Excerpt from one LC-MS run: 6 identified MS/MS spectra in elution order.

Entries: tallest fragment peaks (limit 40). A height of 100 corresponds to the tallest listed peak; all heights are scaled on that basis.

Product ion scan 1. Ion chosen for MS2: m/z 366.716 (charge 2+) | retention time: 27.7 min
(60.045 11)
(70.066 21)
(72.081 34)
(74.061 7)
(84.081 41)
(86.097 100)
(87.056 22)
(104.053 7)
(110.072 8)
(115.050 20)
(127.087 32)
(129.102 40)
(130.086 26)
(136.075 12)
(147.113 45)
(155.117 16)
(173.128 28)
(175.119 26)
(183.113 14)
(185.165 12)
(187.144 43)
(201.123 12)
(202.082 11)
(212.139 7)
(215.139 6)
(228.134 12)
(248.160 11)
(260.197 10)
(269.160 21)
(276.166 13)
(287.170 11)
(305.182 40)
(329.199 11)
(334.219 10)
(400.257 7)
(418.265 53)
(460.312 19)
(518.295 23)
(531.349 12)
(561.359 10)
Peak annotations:
* 147.113 = y1
* 248.160 = y2
* 305.182 = y3
* 418.265 = y4
* 531.349 = y5
* 115.050 = b2
* 202.082 = b3
* 129.102 = y1-H2O
* 130.086 = y1-NH3
* 287.170 = y3-H2O
* 400.257 = y4-H2O
* 201.123 = y4-NH3^2
* 329.199 = y7-H2O^2
* 87.056 = a2
* 60.045 = imm(S)
* 74.061 = imm(T)
* 84.081 = imm(K-NH3)
* 86.097 = imm(L/I)
Sequence: GGSLLGTK
Assignment confidence: 0.95
Modifications: none
Cleavages seen: 6 of 7
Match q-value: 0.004

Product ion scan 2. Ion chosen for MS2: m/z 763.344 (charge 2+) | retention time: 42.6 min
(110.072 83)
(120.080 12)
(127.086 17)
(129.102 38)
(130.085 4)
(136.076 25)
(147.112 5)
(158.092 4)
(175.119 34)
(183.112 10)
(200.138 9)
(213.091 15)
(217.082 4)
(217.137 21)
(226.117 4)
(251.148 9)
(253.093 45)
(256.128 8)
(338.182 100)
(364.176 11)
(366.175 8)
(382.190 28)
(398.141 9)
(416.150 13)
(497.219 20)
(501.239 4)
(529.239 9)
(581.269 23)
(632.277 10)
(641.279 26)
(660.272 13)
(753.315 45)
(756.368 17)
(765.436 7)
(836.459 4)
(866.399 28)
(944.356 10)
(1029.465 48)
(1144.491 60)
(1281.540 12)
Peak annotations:
* 175.119 = y1
* 338.182 = y2
* 581.269 = y4
* 753.315 = y6
* 866.399 = y7
* 1029.465 = y8
* 1144.491 = y9
* 1281.540 = y10
* 641.279 = y10^2
* 382.190 = b3
* 497.219 = b4
* 158.092 = y1-NH3
* 632.277 = y10-H2O^2
* 364.176 = b3-H2O
* 217.137 = a2
* 251.148 = int LH
* 253.093 = int HD
* 366.175 = int LHD
* 529.239 = int LHDY
* 110.072 = imm(H)
* 136.076 = imm(Y)
Sequence: MLHDYIGDQDYR
Assignment confidence: 0.99
Modifications: none
Cleavages seen: 8 of 11
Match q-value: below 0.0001

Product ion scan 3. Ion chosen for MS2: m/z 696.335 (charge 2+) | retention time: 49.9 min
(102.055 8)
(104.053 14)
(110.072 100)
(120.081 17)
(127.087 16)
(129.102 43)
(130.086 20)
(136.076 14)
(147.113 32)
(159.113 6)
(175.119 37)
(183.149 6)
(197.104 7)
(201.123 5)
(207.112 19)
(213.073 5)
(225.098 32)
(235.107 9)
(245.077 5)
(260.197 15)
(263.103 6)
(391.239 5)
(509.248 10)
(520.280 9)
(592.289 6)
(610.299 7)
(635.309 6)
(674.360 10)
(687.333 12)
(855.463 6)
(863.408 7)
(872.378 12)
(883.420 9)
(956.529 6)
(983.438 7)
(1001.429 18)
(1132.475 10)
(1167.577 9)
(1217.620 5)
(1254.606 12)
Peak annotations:
* 147.113 = y1
* 260.197 = y2
* 391.239 = y3
* 520.280 = y4
* 635.309 = y5
* 883.420 = y7
* 1167.577 = y10
* 1254.606 = y11
* 225.098 = b2
* 509.248 = b5
* 610.299 = b6
* 1001.429 = b9
* 1132.475 = b10
* 129.102 = y1-H2O
* 130.086 = y1-NH3
* 592.289 = b6-H2O
* 197.104 = a2
* 687.333 = precursor-H2O^2
* 235.107 = int FD-CO
* 245.077 = int DE
* 263.103 = int FD
* 102.055 = imm(E)
* 104.053 = imm(M)
* 110.072 = imm(H)
* 120.081 = imm(F)
Sequence: HSGNITFDEMIK
Assignment confidence: 0.99
Modifications: none
Cleavages seen: 9 of 11
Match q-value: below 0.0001

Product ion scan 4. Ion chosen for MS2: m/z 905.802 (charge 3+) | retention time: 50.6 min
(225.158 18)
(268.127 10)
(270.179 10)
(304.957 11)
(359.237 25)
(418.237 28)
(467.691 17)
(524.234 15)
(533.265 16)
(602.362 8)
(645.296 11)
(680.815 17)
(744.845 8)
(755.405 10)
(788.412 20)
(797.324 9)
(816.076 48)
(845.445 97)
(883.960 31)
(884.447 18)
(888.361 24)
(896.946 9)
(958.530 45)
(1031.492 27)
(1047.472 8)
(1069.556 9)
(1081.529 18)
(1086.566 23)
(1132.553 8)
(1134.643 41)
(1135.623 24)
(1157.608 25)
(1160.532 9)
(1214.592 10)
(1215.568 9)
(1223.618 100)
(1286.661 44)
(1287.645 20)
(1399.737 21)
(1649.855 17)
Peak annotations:
* 359.237 = y3
* 602.362 = y5
* 788.412 = y7
* 845.445 = y8
* 958.530 = y9
* 1086.566 = y10
* 1157.608 = y11
* 1286.661 = y12
* 1399.737 = y13
* 1649.855 = y15
* 1031.492 = y18^2
* 1223.618 = y22^2
* 270.179 = b3
* 1069.556 = y10-NH3
* 1214.592 = y22-H2O^2
Sequence: VAVPSTVHC[Carbamidomethyl]DHLIEAQLGGEKDLAR
Assignment confidence: 0.90
Modifications: carbamidomethylation on C9
Cleavages seen: 12 of 24
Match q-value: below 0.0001

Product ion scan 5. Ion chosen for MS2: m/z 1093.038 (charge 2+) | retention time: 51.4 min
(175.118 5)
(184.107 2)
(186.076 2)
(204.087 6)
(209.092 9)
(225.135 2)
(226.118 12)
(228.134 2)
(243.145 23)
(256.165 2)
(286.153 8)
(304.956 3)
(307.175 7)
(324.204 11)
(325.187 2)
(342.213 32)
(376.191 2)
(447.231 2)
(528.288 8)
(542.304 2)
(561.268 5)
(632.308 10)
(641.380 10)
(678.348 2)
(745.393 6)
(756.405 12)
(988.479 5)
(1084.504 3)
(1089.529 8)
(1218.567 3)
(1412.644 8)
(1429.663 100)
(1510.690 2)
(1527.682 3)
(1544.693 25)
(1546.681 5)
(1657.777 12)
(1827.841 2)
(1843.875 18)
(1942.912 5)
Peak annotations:
* 175.118 = y1
* 376.191 = y3
* 447.231 = y4
* 561.268 = y5
* 632.308 = y6
* 745.393 = y7
* 988.479 = y9
* 1089.529 = y10
* 1218.567 = y11
* 1429.663 = y13
* 1544.693 = y14
* 1657.777 = y15
* 1843.875 = y16
* 1942.912 = y17
* 243.145 = b2
* 342.213 = b3
* 528.288 = b4
* 641.380 = b5
* 756.405 = b6
* 1412.644 = y13-NH3
* 1527.682 = y14-NH3
* 225.135 = b2-H2O
* 226.118 = b2-NH3
* 324.204 = b3-H2O
* 325.187 = b3-NH3
* 1084.504 = precursor-NH3^2
* 286.153 = int VW
Sequence: NKVWLDPNETNEIANANSR
Assignment confidence: 0.99
Modifications: none
Cleavages seen: 14 of 18
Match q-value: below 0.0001

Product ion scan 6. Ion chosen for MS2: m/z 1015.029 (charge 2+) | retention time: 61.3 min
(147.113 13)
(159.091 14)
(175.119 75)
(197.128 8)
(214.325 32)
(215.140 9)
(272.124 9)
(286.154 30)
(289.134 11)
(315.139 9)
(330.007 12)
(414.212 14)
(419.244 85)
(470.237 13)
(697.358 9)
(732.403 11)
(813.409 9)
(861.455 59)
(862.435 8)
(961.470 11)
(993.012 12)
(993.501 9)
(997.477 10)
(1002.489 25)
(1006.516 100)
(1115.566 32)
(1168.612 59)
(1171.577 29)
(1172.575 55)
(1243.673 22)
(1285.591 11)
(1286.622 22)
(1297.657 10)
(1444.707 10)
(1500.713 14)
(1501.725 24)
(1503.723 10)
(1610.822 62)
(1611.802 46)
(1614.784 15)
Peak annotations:
* 175.119 = y1
* 419.244 = y3
* 732.403 = y6
* 861.455 = y7
* 1503.723 = y13
* 1168.612 = b10
* 1297.657 = b11
* 1610.822 = b14
* 862.435 = b15^2
* 289.134 = y2-NH3
* 1614.784 = y14-NH3
* 1006.516 = precursor-NH3^2
Sequence: RLQQTQAQVDEVVDIMR
Assignment confidence: 0.90
Modifications: none
Cleavages seen: 6 of 16
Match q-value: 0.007

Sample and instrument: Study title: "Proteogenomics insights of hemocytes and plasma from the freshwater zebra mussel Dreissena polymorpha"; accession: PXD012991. Species of origin: Dreissena polymorpha. The proteins were cleaved with trypsin. Instrument | Q Exactive.